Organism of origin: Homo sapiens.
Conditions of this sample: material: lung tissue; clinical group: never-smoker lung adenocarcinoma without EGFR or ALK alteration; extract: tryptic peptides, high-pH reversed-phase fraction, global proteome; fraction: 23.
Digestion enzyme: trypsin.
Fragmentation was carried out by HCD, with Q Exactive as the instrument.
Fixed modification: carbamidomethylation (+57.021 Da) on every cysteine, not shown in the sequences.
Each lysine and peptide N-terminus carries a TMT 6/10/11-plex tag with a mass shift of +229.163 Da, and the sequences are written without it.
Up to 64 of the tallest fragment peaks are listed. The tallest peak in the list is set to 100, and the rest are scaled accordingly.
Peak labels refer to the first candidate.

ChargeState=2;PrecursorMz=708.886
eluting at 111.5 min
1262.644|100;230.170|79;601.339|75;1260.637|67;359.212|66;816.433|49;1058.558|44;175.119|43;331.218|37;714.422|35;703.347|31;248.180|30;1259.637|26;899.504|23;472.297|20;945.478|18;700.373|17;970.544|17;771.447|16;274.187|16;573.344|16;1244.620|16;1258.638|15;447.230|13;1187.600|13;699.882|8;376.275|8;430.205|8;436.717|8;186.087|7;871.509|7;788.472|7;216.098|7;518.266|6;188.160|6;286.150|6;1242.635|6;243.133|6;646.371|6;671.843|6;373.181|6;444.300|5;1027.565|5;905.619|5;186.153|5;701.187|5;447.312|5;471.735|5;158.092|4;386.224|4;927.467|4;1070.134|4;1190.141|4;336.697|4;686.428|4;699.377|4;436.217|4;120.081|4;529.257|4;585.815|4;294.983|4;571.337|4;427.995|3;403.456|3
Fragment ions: y1 = 175.119; y4 = 447.230; y5 = 518.266; y7 = 703.347; y8 = 816.433; y9 = 945.478; y10 = 1058.558; b1 = 359.212; b2 = 472.297; b3 = 601.339; b4 = 714.422; b5 = 771.447; b6 = 899.504; b7 = 970.544; b8 = 1027.565; y1-NH3 = 158.092; y2-NH3 = 286.150; y3-NH3 = 373.181; y4-NH3 = 430.205; y9-H2O = 927.467; a1 = 331.218; a2 = 444.300; a3 = 573.344; a4 = 686.428; a6 = 871.509; prec-H2O 2+ = 699.882; prec-NH3 2+ = 700.373; GQ internal = 186.087; SQ internal = 216.098; LE internal = 243.133; whole tag = 230.170
Peptide call: ELEIGQAGSQR
Confidence: 99%
Close rivals: nothing close
Modified residues: only the fixed ones | Elemental formula: C56[13C]4H102N17[15N]O21 | Monoisotopic mass: 1415.7571 Da | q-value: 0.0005 | Source protein: Condensin complex subunit 1 (NCAPD2, Q15021) | Species: Homo sapiens | Stretches of unproven order: S9-Q10